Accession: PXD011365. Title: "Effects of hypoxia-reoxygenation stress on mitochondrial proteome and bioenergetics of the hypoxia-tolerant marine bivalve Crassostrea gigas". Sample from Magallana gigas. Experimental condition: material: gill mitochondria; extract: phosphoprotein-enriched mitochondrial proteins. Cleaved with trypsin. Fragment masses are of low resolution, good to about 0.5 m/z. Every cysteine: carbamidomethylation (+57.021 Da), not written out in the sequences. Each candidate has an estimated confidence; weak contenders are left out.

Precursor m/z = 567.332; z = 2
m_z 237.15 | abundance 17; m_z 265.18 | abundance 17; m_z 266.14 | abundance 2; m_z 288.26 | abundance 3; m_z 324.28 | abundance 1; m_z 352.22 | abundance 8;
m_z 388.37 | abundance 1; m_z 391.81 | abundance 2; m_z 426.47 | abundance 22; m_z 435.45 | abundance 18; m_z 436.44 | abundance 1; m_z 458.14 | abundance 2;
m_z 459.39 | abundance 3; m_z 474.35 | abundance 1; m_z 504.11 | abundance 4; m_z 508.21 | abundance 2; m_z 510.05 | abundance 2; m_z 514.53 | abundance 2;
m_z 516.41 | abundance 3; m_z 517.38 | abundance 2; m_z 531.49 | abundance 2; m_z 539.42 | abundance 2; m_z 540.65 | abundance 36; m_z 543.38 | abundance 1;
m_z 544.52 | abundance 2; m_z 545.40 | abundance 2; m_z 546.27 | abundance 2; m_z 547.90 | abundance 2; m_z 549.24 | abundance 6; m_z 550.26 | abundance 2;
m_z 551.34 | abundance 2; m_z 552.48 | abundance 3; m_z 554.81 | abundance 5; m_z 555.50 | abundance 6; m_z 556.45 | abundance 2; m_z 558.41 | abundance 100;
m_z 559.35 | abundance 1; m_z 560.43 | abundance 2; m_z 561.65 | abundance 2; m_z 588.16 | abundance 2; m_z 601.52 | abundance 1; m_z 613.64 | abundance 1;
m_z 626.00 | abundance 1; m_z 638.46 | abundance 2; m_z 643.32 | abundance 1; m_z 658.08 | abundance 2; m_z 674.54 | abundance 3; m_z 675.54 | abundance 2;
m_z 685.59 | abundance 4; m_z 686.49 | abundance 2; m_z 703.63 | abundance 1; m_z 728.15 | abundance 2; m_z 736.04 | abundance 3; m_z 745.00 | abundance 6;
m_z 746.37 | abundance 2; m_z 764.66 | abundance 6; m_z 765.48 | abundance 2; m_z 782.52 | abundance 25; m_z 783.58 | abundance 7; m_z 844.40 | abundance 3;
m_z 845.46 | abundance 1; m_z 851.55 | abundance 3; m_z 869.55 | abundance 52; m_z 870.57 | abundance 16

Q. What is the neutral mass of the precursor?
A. In daltons, 1132.649, from (m/z − 1.00728) × 2.

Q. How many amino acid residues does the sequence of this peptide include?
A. 11 amino acid residues.

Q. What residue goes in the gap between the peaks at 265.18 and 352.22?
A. Taking the difference yields 87.04, in agreement with serine (S), residue mass 87.03.

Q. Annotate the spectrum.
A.
mz,ion
558.41,precursor-H2O^2
869.55,y9
782.52,y8
426.47,y9-H2O^2
435.45,y9^2
237.15,a2
265.18,b2
870.57,y9 isotope
352.22,b3
783.58,y8 isotope
764.66,y8-H2O
555.50,y6-NH3
685.59,y7
459.39,y5
851.55,y9-H2O
391.81,y8^2
765.48,y8-H2O isotope
556.45,y6-NH3 isotope
686.49,y7 isotope

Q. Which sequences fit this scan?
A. TYSPLLAAVAK (prob. 99%)

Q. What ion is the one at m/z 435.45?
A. That's y9^2 at m/z 435.45, in other words the last 9 residues (SPLLAAVAK), charge 2+.

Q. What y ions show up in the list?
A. y5, y7, y8 and y9.

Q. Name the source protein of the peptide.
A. Basic leucine zipper and W2 domain-containing protein 1 (CGI_10010003, K1PY73), residues 310 to 320; the same sequence is also encoded elsewhere (other genes: 2).

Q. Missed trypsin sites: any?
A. None present.